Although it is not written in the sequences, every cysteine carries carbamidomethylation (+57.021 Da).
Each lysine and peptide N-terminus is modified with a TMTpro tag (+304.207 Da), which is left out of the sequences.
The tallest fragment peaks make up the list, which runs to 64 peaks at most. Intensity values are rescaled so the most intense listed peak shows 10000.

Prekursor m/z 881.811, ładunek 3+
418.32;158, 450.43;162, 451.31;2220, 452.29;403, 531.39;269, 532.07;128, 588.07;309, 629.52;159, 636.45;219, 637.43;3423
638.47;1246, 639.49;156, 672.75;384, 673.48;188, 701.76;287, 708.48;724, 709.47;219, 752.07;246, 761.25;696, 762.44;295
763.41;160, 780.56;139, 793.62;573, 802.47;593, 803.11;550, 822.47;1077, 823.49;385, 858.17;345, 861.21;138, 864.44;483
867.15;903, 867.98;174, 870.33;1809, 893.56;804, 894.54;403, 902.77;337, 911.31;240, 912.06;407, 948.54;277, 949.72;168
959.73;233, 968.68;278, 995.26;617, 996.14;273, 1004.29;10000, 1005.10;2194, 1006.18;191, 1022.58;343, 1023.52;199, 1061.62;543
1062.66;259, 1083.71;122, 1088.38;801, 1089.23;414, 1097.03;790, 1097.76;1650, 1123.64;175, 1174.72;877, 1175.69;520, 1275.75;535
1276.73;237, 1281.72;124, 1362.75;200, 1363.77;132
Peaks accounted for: 451.31 -> y1 +K | 637.43 -> y2 +W | 708.48 -> y3 +A | 822.47 -> y4 +N | 893.56 -> y5 +A | 1022.58 -> y6 +E | 1123.64 -> y7 +T | 1281.72 -> y9 +GT | 418.32 -> b1 +I | 948.54 -> b5 | 1061.62 -> b6 +L | 1174.72 -> b7 +L | 1275.75 -> b8 +T | 1362.75 -> b9 +S | 968.68 -> b15^2+ | 1004.29 -> b16^2+ +A | 1097.03 -> b17^2+ +W | 752.07 -> b11-18^2+ | 802.47 -> b12-18^2+ | 867.15 -> b13-18^2+ | 1088.38 -> b17-18^2+ | 452.29 -> y1 iso1 | 638.47 -> y2 iso1 | 709.47 -> y3 iso1 | 823.49 -> y4 iso1 | 894.54 -> y5 iso1 | 949.72 -> b5 iso1 | 1023.52 -> y6 iso1 | 1062.66 -> b6 iso1 | 1175.69 -> b7 iso1 | 1276.73 -> b8 iso1 | 1363.77 -> b9 iso1
Sequences that fit:
- INTQ[Deamidated]WLLTSGTTEANAWK | 55%
- IN[Deamidated]TQWLLTSGTTEANAWK | 40%
The peaks do not settle the modification site.
Precursor neutral mass: 2642.411 Da

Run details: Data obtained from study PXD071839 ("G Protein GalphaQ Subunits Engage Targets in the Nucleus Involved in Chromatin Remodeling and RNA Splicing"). Sample organism: Homo sapiens. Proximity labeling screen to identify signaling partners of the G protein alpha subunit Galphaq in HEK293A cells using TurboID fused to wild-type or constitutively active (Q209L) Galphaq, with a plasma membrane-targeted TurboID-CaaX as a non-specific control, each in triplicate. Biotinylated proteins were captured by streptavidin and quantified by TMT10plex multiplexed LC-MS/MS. Protein cleavage by trypsin. The instrument in this experiment was Orbitrap Fusion; ions were fragmented by CID. Fragment tolerance: 0.5 m/z.